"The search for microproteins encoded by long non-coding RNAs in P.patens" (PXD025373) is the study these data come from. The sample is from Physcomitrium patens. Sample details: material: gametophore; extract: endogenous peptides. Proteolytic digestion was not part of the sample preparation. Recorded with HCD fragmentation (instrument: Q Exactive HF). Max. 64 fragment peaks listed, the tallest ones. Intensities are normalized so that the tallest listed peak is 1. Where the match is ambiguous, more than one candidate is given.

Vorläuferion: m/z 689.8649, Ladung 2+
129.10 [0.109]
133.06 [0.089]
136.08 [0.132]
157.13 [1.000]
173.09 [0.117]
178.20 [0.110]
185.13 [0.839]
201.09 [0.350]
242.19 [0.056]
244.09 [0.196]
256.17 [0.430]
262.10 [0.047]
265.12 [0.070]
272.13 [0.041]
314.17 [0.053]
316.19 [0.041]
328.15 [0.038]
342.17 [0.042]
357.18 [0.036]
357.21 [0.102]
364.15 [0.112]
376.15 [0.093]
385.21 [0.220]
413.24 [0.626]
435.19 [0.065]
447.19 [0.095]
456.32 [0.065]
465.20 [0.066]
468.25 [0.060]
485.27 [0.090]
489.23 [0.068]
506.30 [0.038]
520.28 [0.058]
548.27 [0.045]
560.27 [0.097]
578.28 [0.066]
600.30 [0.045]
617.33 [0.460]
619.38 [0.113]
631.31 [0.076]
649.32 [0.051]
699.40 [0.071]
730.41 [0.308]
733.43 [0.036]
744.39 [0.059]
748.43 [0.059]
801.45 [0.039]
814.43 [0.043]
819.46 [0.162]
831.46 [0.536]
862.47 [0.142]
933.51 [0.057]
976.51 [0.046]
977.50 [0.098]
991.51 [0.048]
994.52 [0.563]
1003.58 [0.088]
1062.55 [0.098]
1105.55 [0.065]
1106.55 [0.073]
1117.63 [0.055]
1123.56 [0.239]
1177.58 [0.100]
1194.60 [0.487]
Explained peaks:
* 133.06 = y2
* 262.10 = y3
* 376.15 = y4
* 489.23 = y5
* 617.33 = y6
* 730.41 = y7
* 831.46 = y8
* 994.52 = y9
* 1123.56 = y10
* 1194.60 = y11
* 185.13 = b2
* 256.17 = b3
* 385.21 = b4
* 548.27 = b5
* 649.32 = b6
* 1003.58 = b9
* 1117.63 = b10
* 244.09 = y3-H2O
* 600.30 = y6-NH3
* 814.43 = y8-NH3
* 976.51 = y9-H2O
* 977.50 = y9-NH3
* 1105.55 = y10-H2O
* 1106.55 = y10-NH3
* 1177.58 = y11-NH3
* 631.31 = b6-H2O
* 744.39 = b7-H2O
* 157.13 = a2
* 357.21 = a4
* 520.28 = a5
* 173.09 = internal AE-CO
* 201.09 = internal AE
* 242.19 = internal IK
* 265.12 = internal YT
* 314.17 = internal IAE
* 357.18 = internal INE
* 364.15 = internal AEY
* 456.32 = internal TIKI
* 465.20 = internal AEYT
* 485.27 = internal KINE
* 506.30 = internal YTIK
* 136.08 = immonium Y
Proposed sequence: AIAEYTIKINEGG
Confidence: 99%
Mods: none; Chemical formula: C61H99N15O21; Calculated monoisotopic mass: 1377.7140 Da; Precursor mass error: +0.9 ppm; Backbone bonds with an ion: 10 of 12; Protein: Uncharacterized protein (LOC112291799, A0A2K1JIX3); Organism: Physcomitrium patens; Neutral mass: 1377.715 Da; Order not shown by the fragments: A1-I2